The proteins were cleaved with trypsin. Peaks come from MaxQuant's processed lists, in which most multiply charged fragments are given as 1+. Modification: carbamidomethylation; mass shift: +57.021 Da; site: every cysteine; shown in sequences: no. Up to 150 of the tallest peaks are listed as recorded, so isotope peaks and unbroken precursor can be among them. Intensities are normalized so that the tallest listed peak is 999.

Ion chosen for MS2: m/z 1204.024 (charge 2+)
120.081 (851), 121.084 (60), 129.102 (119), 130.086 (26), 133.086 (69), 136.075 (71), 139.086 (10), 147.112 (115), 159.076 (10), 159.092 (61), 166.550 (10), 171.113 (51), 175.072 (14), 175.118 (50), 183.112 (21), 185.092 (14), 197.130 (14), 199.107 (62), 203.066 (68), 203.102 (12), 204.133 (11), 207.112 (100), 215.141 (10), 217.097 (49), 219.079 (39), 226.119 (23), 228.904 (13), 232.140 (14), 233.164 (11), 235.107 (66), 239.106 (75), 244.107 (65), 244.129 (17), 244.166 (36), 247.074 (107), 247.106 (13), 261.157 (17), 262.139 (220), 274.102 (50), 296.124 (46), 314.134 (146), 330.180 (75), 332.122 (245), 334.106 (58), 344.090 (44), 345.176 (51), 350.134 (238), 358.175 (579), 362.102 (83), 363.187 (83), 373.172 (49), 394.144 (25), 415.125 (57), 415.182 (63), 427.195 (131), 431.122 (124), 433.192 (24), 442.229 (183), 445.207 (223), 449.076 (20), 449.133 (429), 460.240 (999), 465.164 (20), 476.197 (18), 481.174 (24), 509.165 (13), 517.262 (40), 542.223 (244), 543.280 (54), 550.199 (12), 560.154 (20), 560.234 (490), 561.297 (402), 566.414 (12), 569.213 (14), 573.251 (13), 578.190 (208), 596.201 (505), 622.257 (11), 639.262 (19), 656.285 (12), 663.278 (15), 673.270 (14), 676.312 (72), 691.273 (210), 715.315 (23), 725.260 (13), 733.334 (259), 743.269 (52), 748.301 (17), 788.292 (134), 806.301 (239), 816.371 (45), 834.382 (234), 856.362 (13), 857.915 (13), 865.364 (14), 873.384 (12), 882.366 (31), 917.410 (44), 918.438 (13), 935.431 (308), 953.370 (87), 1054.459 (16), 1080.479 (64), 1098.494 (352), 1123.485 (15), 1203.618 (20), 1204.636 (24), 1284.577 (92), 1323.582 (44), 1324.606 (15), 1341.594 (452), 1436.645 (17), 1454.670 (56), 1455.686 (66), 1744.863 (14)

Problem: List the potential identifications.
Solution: {"[-17.0265]-QVFSDMDFLGWYTTGDTPTDK": 0.99}

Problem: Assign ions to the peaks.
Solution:
  120.08 Imm-F
  121.08 Imm-F iso1
  129.10 y1-H2O
  130.09 y1-NH3
  136.08 Imm-Y
  147.11 y1
  159.08 int. TG
  159.09 Imm-W
  171.11 int. LG
  175.07 int. SD-CO
  183.11 a2
  185.09 int. TT-H2O
  199.11 int. TP
  203.07 int. SD
  203.10 int. TT
  207.11 int. FS-CO
  217.10 int. FS-H2O
  219.08 int. DM-CO
  233.16 int. FL-CO
  235.11 int. FS
  244.11 int. GW
  244.13 y2-H2O
  247.07 int. DM
  261.16 int. FL
  262.14 y2
  274.10 int. TGD
  296.12 int. DTP-H2O
  314.13 int. DTP
  330.18 a3
  332.12 int. FSD-H2O
  334.11 int. SDM
  345.18 y3-H2O
  350.13 int. FSD
  358.18 b3
  362.10 int. DMD
  363.19 y3
  394.14 int. MDF
  415.18 int. DTPT
  427.20 b4-H2O
  442.23 y4-H2O
  445.21 b4
  449.13 int. SDMD
  460.24 y4
  481.17 int. FSDM
  509.17 int. DMDF
  542.22 b5-H2O
  543.28 y5-H2O
  560.23 b5
  663.28 a6
  676.31 y6
  691.27 b6
  733.33 y7
  788.29 b7-H2O
  806.30 b7
  816.37 y8-H2O
  834.38 y8
  917.41 y9-H2O
  935.43 y9
  953.37 b8
  1080.48 y10-H2O
  1098.49 y10
  1284.58 y11
  1323.58 y12-H2O
  1341.59 y12
  1454.67 y13

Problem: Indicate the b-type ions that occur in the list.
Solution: b3, b4, b5, b6, b7 and b8.

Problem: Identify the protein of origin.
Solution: COP9 signalosome complex subunit 6 (LOC118262675, A0A2H1WXD9, Spodoptera frugiperda), residues 128 to 148.

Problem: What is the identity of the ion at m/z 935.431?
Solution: m/z 935.431 is assigned as y9, that is, the last 9 residues (TTGDTPTDK), charge 1+.